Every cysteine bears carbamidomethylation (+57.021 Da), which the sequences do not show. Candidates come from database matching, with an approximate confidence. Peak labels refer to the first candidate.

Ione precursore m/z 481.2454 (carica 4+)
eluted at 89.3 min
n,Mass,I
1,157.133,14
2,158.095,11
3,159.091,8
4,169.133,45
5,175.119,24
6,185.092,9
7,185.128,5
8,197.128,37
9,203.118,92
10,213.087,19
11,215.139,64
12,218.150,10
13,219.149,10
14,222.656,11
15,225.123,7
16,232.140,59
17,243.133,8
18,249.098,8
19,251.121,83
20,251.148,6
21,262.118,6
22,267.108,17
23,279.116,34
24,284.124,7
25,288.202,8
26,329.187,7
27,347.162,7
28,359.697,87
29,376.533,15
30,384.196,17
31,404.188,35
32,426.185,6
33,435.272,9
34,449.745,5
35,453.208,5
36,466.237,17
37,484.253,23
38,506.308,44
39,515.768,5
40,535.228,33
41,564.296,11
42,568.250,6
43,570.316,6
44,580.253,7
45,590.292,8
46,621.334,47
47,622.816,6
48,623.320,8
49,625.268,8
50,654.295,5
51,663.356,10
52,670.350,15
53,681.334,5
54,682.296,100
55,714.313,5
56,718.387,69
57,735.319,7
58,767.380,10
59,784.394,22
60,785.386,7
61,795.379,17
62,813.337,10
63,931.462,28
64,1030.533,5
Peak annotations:
y(2)+: 218.150
y(10)+++: 376.533
int(SVHE): 453.208
y(8)++: 466.237
y(4)+: 484.253
y(9)++: 515.768
y(10)++: 564.296
y(6)+: 670.350
b(7)+: 682.296
a(8)+: 767.380
y(7)+: 784.394
b(8)+: 795.379
y(8)+: 931.462
y(9)+: 1030.533
Proposed sequence: GGMEHLGLPVFNSVHEAK
P(correct): 99%
Modifications: none; Chemical formula: C85H132N24O25S; Error: +0.5 ppm; Share of listed intensity explained: 21%; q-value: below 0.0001; Taxon: Ruegeria pomeroyi; Observed mass: 1920.952 Da; Order taken from the database: G1-G7, S13-V14, H15-E16, A17-K18

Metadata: Organisms in this study: Alteromonas macleodii and Ruegeria pomeroyi DSS-3. Sample conditions: strain: DSS-3; material: cells; medium: acetate. The digest was prepared with trypsin. Spectra from Orbitrap Fusion.